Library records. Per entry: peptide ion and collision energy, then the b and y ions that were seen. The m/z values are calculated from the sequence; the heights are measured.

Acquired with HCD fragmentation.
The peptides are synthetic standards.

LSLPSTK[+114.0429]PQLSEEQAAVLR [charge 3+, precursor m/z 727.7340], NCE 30
  175.119|11 = y1
  201.123|33 = b2
  288.203|14 = y2
  314.207|2 = b3
  387.271|13 = y3
  458.309|26 = y4
  501.764|2 = y9++
  529.346|30 = y5
  533.798|2 = b9++
  558.306|1 = y10++
  599.340|1 = b6
  657.404|34 = y6
  670.862|25 = y12++
  786.447|32 = y7
  791.931|14 = y13++
  841.478|6 = b7
  842.455|7 = y14++
  885.971|5 = y15++
  915.489|25 = y8
  934.497|100 = y16++
  991.039|5 = y17++
  1002.521|46 = y9
  1034.555|1 = y18++
  1066.589|2 = b9
  1115.605|16 = y10
  1179.673|1 = b10
  1243.664|3 = y11
  1340.717|61 = y12
  1582.855|1 = y13

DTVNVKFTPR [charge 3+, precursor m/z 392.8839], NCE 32
  175.119|31 = y1
  217.082|15 = b2
  272.172|33 = y2
  324.695|21 = y5++
  373.219|27 = y3
  374.229|14 = y6++
  431.251|37 = y7++
  480.785|30 = y8++
  520.288|100 = y4
  531.309|5 = y9++
  648.383|74 = y5
  747.451|24 = y6
  861.494|13 = y7

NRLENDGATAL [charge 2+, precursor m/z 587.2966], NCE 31
  132.102|36 = y1
  203.139|46 = y2
  271.151|11 = b2
  304.187|9 = y3
  371.678|8 = b6++
  384.235|7 = b3
  400.188|20 = b7++
  435.707|9 = b8++
  486.231|19 = b9++
  513.278|25 = b4
  521.749|3 = b10++
  627.321|19 = b5
  742.348|51 = b6
  799.369|68 = b7
  870.406|100 = b8
  971.454|58 = b9
  1042.491|28 = b10